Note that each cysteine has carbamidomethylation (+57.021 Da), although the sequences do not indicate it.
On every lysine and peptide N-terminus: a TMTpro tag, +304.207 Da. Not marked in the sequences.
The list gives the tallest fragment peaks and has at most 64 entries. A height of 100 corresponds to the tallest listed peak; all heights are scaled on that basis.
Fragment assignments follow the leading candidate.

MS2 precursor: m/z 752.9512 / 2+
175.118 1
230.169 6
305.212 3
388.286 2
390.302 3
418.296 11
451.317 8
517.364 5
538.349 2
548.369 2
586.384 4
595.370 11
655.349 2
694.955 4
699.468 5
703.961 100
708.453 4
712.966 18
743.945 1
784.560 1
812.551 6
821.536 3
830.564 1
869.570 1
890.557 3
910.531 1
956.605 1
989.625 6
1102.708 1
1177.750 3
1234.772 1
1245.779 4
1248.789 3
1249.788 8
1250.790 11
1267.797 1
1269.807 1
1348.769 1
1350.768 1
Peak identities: 305.21 (tag ion); 390.30 (a_1); 418.30 (b_1); 451.32 (y_1); 517.36 (b_2); 538.35 (y_2); 586.38 (b_3-H3PO4); 595.37 (y_3); 699.47 (b_4-H3PO4); 703.96 (precursor-H3PO4++); 708.45 (y_4); 743.95 (precursor-H2O++); 812.55 (b_5-H3PO4); 821.54 (y_5); 869.57 (b_6-H3PO4); 890.56 (y_6-H3PO4); 910.53 (b_5); 956.61 (b_7-H3PO4); 989.63 (y_7-H3PO4)
Top candidate: LVS(ph)LIGSK
Assignment confidence: 0.99
Formula: C53[13C]14H120N11[15N]4O20P | Theoretical neutral mass: 1503.8923 Da | Share of listed intensity explained: 71% | Bonds covered: 7 of 7 | Measured neutral mass: 1503.888 Da

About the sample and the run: The digesting enzyme was trypsin. Note that fragmentation was by HCD.